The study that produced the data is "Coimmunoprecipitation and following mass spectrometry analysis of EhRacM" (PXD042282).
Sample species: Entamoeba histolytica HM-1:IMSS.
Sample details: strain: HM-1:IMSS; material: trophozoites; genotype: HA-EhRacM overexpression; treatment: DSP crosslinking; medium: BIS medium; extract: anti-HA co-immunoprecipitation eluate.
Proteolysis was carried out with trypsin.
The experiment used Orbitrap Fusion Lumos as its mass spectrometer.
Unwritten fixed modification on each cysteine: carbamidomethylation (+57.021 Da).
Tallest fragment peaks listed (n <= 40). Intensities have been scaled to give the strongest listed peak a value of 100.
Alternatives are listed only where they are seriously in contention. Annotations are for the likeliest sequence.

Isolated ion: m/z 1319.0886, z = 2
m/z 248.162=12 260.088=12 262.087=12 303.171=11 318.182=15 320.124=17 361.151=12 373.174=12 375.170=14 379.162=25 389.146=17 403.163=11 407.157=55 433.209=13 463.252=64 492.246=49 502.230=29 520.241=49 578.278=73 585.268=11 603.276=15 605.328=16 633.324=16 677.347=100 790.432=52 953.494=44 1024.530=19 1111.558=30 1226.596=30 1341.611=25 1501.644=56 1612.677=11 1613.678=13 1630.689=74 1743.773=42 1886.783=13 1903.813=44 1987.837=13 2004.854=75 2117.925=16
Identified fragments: 248.162 = y2, 463.252 = y4, 578.278 = y5, 677.347 = y6, 790.432 = y7, 953.494 = y8, 1024.530 = y9, 1111.558 = y10, 1226.596 = y11, 1341.611 = y12, 1501.644 = y13, 1630.689 = y14, 1743.773 = y15, 1903.813 = y16, 2004.854 = y17, 2117.925 = y18, 373.174 = b4, 520.241 = b5, 633.324 = b6, 1612.677 = y14-H2O, 1613.678 = y14-NH3, 1886.783 = y16-NH3, 1987.837 = y17-NH3, 502.230 = b5-H2O, 492.246 = a5, 605.328 = a6, 260.088 = int. SDG, 262.087 = int. TC, 318.182 = int. GFI, 320.124 = int. DGF, 375.170 = int. ITC, 403.163 = int. CLE, 407.157 = int. SDGF, 433.209 = int. DGFI
Likeliest peptide: ISDGFITCLECDDSAYIVDSQTK 0.99
PTMs: only the fixed ones
Intensity explained: 92%
Protein: Gal/GalNAc lectin subunit Igl2 (EHI_065330, C4M6L0)
Protein's organism: Entamoeba histolytica
Precursor neutral mass: 2636.163 Da
Residues whose order the peaks leave open: I1-G4, S20-Q21, T22-K23